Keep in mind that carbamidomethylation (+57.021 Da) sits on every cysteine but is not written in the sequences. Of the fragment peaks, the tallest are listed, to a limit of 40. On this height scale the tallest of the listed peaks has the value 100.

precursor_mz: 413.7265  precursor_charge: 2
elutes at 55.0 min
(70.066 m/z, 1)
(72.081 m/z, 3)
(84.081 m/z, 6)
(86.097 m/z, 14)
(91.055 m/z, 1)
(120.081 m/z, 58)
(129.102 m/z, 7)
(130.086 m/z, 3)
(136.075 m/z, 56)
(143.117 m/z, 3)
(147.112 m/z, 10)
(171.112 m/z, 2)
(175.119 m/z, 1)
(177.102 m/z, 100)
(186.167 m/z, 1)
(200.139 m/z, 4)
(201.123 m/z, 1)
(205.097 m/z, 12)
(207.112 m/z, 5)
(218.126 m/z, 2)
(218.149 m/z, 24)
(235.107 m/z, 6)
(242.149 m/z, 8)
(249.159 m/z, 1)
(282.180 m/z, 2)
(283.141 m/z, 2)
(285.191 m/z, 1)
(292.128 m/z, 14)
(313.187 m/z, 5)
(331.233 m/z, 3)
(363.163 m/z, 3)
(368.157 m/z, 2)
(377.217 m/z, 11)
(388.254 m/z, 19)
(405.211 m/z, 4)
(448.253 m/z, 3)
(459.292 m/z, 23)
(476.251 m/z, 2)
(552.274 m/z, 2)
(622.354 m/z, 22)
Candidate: GFYAGIAK
Estimated probability: 0.99
Molecular formula: C40H59N9O10
Precursor mass error: -0.1 ppm
Bonds covered: 6 of 7
Organism: Bacillus atrophaeus
Neutral mass: 825.438 Da
Labelled peaks: 147.112 is y1 | 218.149 is y2 | 331.233 is y3 | 388.254 is y4 | 459.292 is y5 | 622.354 is y6 | 205.097 is b2 | 368.157 is b3 | 129.102 is y1-H2O | 130.086 is y1-NH3 | 200.139 is y2-H2O | 201.123 is y2-NH3 | 177.102 is a2 | 405.211 is precursor-NH3^2+ | 143.117 is int GI-CO | 171.112 is int GI | 207.112 is int YA-CO | 235.107 is int YA | 242.149 is int AGI | 292.128 is int YAG | 313.187 is int AGIA | 84.081 is imm. K-NH3 | 86.097 is imm. L/I | 120.081 is imm. F | 136.075 is imm. Y

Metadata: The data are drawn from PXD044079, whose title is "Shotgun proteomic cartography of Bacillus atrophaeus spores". The analysed material came from Bacillus atrophaeus ATCC 9372. Spore proteins briefly migrated on SDS-PAGE, excised as a single band, trypsin digested, and analysed by LC-MS/MS on a Q Exactive HF. Experimental condition: strain: ATCC 9372; material: spores; extract: SDS-PAGE single band, trypsin digest. The enzyme used for digestion was trypsin. Measured on Q Exactive HF.